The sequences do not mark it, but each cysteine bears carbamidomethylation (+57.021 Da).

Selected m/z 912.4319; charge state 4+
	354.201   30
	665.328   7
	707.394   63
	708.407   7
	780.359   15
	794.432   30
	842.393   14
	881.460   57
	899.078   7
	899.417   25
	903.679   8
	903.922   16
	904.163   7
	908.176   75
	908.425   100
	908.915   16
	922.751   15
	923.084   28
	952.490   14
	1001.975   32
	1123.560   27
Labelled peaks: 707.394 (y6), 354.201 (y6 2+), 794.432 (y7), 881.460 (y8), 952.490 (y9), 1123.560 (y11), 1001.975 (y19 2+), 899.417 (y25 3+), 665.328 (b7), 780.359 (b8), 899.078 (b27 3+), 922.751 (b28 3+), 908.176 (parent-NH3 4+), 908.425 (parent-NH3 4+ 13C), 923.084 (b28 3+ 13C)
Possible identities:
1. LDGGKGHN(deam)GGGGVDFFKPHETTNAEGNASSPHNLAR, probability 0.70
2. LDGGKGHNGGGGVDFFKPHETTNAEGNASSPHNLAR picked at isotope +1, probability 0.10
3. other, probability 0.20
Precursor neutral mass: 3645.698 Da

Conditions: The sample was obtained from Pseudomonas putida KT2440. The sample: strain: PaW85 (KT2440 isogenic); material: whole cells; genotype: rluA deletion; medium: M9 glucose + casamino acids; time: mid-log phase. Digested with trypsin. What were the spectra measured on? LTQ Orbitrap XL.